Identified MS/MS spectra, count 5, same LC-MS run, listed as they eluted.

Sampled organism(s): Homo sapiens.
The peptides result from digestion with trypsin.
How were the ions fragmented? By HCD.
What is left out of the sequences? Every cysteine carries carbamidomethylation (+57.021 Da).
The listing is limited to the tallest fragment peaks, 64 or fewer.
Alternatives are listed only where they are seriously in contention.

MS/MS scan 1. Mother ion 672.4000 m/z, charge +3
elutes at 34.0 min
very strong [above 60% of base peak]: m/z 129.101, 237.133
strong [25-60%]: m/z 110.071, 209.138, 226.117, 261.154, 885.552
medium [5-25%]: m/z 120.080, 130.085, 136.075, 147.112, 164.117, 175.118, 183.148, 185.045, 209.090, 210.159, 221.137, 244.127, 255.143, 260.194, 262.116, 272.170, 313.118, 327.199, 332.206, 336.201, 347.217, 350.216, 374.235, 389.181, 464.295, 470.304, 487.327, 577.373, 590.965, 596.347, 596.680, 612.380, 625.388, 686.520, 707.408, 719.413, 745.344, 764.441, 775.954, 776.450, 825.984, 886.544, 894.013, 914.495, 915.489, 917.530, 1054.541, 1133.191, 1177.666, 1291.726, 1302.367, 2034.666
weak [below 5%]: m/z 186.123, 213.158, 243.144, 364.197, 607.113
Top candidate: KVHVIFNYKGKNVLINK isolated at M+1
Match confidence: probable
Alternative assignments: none in contention
Mods: none
Precursor neutral mass: 2014.178 Da (M+1 peak)
Stretches of unproven order: K1-V2, H3-V4, F6-K9, G10-V13
Peaks accounted for:
* 110.071 = Imm-H
* 120.080 = Imm-F
* 129.101 = y1-H2O
* 130.085 = y1-NH3
* 136.075 = Imm-Y
* 147.112 = y1
* 210.159 = b2-H2O
* 243.144 = y2-H2O
* 244.127 = y2-NH3
* 261.154 = y2
* 327.199 = internal NVL
* 336.201 = internal VHV
* 347.217 = b3-H2O
* 350.216 = internal HVI
* 374.235 = y3
* 464.295 = b4
* 470.304 = y4-NH3
* 487.327 = y4
* 577.373 = b5
* 596.347 = y15+++
* 596.680 = y15+++ iso1
* 707.408 = b6-NH3
* 719.413 = y12++
* 764.441 = b13++
* 775.954 = y13++
* 776.450 = y13++ iso1
* 885.552 = y8
* 894.013 = y15++

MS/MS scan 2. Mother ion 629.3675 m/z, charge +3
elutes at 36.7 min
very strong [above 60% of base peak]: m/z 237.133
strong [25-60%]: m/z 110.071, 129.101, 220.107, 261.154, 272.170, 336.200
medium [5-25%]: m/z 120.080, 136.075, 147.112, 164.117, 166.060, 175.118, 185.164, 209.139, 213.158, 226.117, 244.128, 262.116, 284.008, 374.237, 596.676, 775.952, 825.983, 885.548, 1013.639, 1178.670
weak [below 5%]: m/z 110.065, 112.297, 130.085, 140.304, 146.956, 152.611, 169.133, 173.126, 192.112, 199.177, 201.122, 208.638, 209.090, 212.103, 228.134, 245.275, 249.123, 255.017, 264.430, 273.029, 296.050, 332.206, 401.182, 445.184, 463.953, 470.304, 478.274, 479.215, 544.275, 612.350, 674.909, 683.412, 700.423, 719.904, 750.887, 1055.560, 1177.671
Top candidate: VHVIFNYKGKNVLINK
Match confidence: secure
Alternative assignments: none in contention
Mods: none
Precursor neutral mass: 1885.081 Da
Stretches of unproven order: V1-H2, I4-Y7, G9-L13
Peaks accounted for:
* 110.065 = b2-H2O++
* 110.071 = Imm-H
* 120.080 = Imm-F
* 129.101 = y1-H2O
* 130.085 = y1-NH3
* 136.075 = Imm-Y
* 147.112 = y1
* 185.164 = internal VI-CO
* 209.139 = a2
* 213.158 = internal VI
* 228.134 = internal IN
* 237.133 = b2
* 244.128 = y2-NH3
* 261.154 = y2
* 262.116 = internal FN
* 336.200 = b3
* 374.237 = y3
* 775.952 = y13++
* 885.548 = y8
* 1013.639 = y9

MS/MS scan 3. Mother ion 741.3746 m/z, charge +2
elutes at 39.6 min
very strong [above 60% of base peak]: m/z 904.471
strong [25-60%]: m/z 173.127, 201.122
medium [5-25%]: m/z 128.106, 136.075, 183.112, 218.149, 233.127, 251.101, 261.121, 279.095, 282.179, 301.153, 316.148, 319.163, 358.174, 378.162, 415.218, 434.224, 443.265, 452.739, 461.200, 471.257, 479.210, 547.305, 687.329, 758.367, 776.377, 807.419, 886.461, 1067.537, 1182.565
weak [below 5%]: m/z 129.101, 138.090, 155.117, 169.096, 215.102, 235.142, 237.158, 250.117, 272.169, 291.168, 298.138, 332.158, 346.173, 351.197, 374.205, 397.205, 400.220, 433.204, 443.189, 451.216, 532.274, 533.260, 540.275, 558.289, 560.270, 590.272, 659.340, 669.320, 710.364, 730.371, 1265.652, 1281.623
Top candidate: VTVN(+0.98)YPPYISEAK
Match confidence: secure
Alternative assignments: none in contention
Mods: deamidation on N4
Precursor neutral mass: 1480.735 Da
Stretches of unproven order: V1-T2, S10-E11, A12-K13
Peaks accounted for:
* 129.101 = y1-H2O
* 136.075 = Imm-Y
* 173.127 = a2
* 183.112 = b2-H2O
* 201.122 = b2
* 215.102 = internal VN(+0.98)
* 218.149 = y2
* 233.127 = internal YP-CO
* 251.101 = internal N(+0.98)Y-CO
* 261.121 = internal YP
* 279.095 = internal N(+0.98)Y
* 282.179 = b3-H2O
* 298.138 = internal TVN(+0.98)-H2O
* 316.148 = internal TVN(+0.98)
* 358.174 = internal YPP
* 374.205 = internal PYI
* 378.162 = internal VN(+0.98)Y
* 397.205 = b4-H2O
* 415.218 = b4
* 434.224 = y4
* 452.739 = y8++
* 471.257 = internal PPYI
* 479.210 = internal TVN(+0.98)Y
* 547.305 = y5
* 558.289 = internal PPYIS
* 560.270 = b5-H2O
* 687.329 = internal PPYISE
* 710.364 = y6
* 807.419 = y7
* 886.461 = y8-H2O
* 904.471 = y8
* 1067.537 = y9
* 1182.565 = y10
* 1281.623 = y11

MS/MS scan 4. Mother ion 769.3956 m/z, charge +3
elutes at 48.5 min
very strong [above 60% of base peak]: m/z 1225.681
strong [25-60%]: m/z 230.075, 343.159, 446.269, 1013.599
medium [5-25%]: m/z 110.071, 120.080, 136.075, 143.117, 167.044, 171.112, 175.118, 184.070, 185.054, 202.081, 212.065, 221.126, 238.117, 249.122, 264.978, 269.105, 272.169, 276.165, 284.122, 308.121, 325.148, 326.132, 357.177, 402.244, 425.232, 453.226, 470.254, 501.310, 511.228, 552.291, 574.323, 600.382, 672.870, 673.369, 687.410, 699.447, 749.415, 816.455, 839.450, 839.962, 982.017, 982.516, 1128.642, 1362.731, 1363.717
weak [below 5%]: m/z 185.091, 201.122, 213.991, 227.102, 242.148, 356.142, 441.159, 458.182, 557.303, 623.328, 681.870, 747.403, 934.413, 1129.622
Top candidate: NDLDAVALMHPDGSAVVVVLNR isolated at M+1
Match confidence: probable
Alternative assignments: none in contention
Mods: none
Precursor neutral mass: 2305.165 Da (M+1 peak)
Stretches of unproven order: N1-D2, A5-V6, A7-L8, G13-V16, L20-N21
Peaks accounted for:
* 110.071 = Imm-H
* 143.117 = internal AV-CO
* 171.112 = internal AV
* 175.118 = y1
* 202.081 = a2
* 212.065 = b2-H2O
* 230.075 = b2
* 242.148 = internal AVA
* 269.105 = internal MH
* 325.148 = b3-H2O
* 326.132 = b3-NH3
* 343.159 = b3
* 357.177 = internal DAVA
* 402.244 = y3
* 441.159 = b4-NH3
* 453.226 = internal ALMH
* 458.182 = b4
* 501.310 = y4
* 600.382 = y5
* 672.870 = y13-H2O++
* 673.369 = y13-NH3++
* 681.870 = y13++
* 699.447 = y6
* 747.403 = y14++
* 839.450 = y16++
* 982.017 = y19++
* 982.516 = y19++ iso1
* 1013.599 = y10
* 1128.642 = y11
* 1225.681 = y12
* 1362.731 = y13

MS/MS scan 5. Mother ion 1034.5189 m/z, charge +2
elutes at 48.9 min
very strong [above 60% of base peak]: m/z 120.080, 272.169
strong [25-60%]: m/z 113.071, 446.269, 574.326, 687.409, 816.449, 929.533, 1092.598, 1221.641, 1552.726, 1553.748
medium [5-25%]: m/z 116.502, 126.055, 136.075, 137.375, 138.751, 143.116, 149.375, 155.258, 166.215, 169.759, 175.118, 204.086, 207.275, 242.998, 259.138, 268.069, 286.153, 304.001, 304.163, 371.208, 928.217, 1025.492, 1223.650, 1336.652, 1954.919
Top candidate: (+42.01)-AVGFVSEDEYLEIQGITR
Match confidence: probable
Alternative assignments: none in contention
Mods: acetylation on the N-terminus
Precursor neutral mass: 2067.023 Da
Stretches of unproven order: A1-V5, S6-E7, G15-T17
Peaks accounted for:
* 120.080 = Imm-F
* 136.075 = Imm-Y
* 175.118 = y1
* 259.138 = y2-NH3
* 304.163 = internal VGF
* 446.269 = y4
* 574.326 = y5
* 687.409 = y6
* 816.449 = y7
* 929.533 = y8
* 1025.492 = prec-H2O++
* 1092.598 = y9
* 1221.641 = y10
* 1336.652 = y11
* 1552.726 = y13